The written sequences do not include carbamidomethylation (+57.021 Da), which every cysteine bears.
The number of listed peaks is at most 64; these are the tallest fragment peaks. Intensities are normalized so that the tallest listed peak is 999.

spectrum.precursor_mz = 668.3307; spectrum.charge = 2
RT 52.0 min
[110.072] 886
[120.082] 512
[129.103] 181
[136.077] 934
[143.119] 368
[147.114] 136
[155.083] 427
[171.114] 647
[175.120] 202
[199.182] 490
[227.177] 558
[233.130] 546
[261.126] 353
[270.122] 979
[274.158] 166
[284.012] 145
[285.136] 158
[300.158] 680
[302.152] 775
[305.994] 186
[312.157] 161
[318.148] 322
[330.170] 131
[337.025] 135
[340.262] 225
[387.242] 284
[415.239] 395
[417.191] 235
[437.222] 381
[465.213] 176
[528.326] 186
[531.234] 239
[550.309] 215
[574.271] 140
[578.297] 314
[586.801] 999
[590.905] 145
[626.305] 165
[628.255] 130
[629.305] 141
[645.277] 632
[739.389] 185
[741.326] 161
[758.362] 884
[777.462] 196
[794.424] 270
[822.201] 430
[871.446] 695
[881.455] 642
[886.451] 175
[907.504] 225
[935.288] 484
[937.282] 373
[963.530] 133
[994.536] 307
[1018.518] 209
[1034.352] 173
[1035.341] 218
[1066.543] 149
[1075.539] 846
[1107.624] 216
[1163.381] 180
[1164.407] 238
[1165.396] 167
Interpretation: YPGFLLNNFHN
Chance of being right: 0.99
Modifications: none | Formula: C64H86N16O16 | Calculated monoisotopic mass: 1334.6408 Da | Mass error: +4.5 ppm | Matched intensity: 59% | Backbone bonds with an ion: 9 of 10
Peak identities: 110.072 immonium H | 120.082 immonium F | 136.077 immonium Y | 155.083 int(PG) | 199.182 int(LL-CO) | 227.177 int(LL) | 233.130 a2 | 261.126 b2 | 270.122 y2 | 285.136 int(FH) | 302.152 int(PGF) | 318.148 b3 | 415.239 int(PGFL) | 417.191 y3 | 437.222 a4 | 465.213 b4 | 531.234 y4 | 550.309 a5 | 578.297 b5 | 586.801 y10++ | 628.255 y5-NH3 | 645.277 y5 | 758.362 y6 | 871.446 y7 | 1018.518 y8 | 1066.543 b9 | 1075.539 y9

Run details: The sample originates from Homo sapiens. Fragmentation = HCD.